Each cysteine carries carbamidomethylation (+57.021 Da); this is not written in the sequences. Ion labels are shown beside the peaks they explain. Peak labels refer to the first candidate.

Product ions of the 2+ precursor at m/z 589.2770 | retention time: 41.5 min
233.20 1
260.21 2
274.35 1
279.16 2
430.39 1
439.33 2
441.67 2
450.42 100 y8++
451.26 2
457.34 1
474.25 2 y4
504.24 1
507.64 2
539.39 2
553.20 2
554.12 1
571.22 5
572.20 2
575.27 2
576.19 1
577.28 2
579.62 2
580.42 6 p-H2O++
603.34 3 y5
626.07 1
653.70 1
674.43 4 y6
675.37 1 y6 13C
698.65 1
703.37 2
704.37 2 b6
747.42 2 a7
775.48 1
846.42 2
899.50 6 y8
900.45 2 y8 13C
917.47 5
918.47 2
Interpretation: YDPQAEAEVR, probability 99%
Mods: none | Monoisotopic mass: 1176.5411 Da | Precursor mass error: -1.4 ppm | Matched intensity: 71% | Bonds covered: 4 of 9 | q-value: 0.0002 | Order not shown by the fragments: Y1-D2, P3-Q4, A7-R10

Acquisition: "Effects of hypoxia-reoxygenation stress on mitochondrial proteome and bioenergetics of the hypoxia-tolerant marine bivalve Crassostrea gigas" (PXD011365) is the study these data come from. The sample was sourced from Magallana gigas. Conditions of this sample: material: gill mitochondria; extract: phosphoprotein-enriched mitochondrial proteins. Proteins were digested with trypsin. Peptides were fragmented with CID. Fragment tolerance: 0.5 m/z.